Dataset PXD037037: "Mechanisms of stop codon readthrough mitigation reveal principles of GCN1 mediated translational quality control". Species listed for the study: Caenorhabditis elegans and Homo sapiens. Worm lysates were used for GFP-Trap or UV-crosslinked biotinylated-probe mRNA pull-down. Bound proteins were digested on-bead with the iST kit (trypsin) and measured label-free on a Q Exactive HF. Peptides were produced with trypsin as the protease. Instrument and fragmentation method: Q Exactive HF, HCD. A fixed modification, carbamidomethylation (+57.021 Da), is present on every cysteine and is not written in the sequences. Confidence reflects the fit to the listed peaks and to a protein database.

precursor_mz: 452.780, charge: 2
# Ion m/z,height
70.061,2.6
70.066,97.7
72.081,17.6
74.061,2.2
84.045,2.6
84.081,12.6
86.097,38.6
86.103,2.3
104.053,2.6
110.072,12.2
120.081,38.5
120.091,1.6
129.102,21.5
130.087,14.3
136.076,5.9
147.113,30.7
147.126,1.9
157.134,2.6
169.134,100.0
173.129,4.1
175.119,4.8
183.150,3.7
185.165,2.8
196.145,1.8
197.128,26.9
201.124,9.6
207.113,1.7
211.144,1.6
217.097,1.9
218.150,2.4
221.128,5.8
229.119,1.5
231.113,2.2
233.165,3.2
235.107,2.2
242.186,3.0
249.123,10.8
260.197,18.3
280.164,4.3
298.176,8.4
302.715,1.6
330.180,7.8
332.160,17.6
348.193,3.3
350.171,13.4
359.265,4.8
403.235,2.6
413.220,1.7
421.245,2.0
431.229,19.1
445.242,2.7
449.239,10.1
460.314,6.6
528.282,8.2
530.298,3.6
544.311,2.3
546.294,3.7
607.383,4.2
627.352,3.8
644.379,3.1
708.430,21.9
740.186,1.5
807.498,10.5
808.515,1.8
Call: PVTFTVIK, very strong
Mods: none
Elemental formula: C44H73N9O11
Calculated monoisotopic mass: 903.5430 Da
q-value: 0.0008
Order not fixed by the main ion series: none
Peaks accounted for: 169.134 a2, 70.066 imm P, 86.097 imm L/I, 120.081 imm F, 147.113 y1, 197.128 b2, 708.430 y6, 129.102 y1-H2O, 260.197 y2, 332.160 TFT-H2O internal, 72.081 imm V, 130.087 y1-NH3, 350.171 TFT internal, 84.081 imm K-NH3, 249.123 TF internal, 807.498 y7, 449.239 VTFT internal, 201.124 VT internal, 298.176 b3, 528.282 b5-H2O, 330.180 VTF-H2O internal, 460.314 y4, 221.128 TF-CO internal, 359.265 y3, 280.164 b3-H2O, 607.383 y5, 173.129 VT-CO internal, 627.352 b6-H2O, 546.294 b5, 348.193 VTF internal, 242.186 y2-H2O, 445.242 b4, 74.061 imm T, 231.113 TF-H2O internal